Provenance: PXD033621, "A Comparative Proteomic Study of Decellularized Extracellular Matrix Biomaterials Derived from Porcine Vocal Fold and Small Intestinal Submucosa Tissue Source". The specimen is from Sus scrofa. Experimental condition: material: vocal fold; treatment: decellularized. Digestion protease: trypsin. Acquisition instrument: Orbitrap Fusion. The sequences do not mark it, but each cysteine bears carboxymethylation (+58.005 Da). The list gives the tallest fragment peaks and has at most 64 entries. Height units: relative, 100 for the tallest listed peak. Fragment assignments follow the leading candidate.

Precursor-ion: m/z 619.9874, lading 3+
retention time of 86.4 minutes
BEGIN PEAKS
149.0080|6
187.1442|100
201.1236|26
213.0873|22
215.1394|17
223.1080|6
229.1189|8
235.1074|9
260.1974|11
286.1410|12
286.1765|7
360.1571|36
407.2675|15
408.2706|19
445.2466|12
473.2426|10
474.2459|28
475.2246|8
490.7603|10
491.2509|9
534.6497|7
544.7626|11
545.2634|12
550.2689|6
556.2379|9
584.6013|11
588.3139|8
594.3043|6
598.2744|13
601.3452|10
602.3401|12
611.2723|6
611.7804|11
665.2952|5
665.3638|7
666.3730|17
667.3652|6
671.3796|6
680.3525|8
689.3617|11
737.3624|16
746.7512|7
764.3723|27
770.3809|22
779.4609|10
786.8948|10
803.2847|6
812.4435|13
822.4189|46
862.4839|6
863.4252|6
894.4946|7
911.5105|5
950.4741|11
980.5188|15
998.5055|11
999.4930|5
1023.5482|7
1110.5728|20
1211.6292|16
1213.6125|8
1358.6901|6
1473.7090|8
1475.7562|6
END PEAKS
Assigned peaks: a2 187.14, y14^2 822.42, y9 1110.57, y5 666.37, b2 215.14, y10 1211.63, y12^2 737.36, int AVD 286.14, y2 260.20, y6 779.46, y13^2 786.89, y12 1473.71, y7 894.49, b3 286.18, y8 1023.55, y11 1358.69
Possible sequences:
#1 TIAVDFTSEDIYDKIK [almost certain, 99%]
Modified residues: none | Share of listed intensity explained: 37% | Bonds covered: 11 of 15 | Measured neutral mass: 1856.940 Da | Order taken from the database: T1-I2, Y12-K14, I15-K16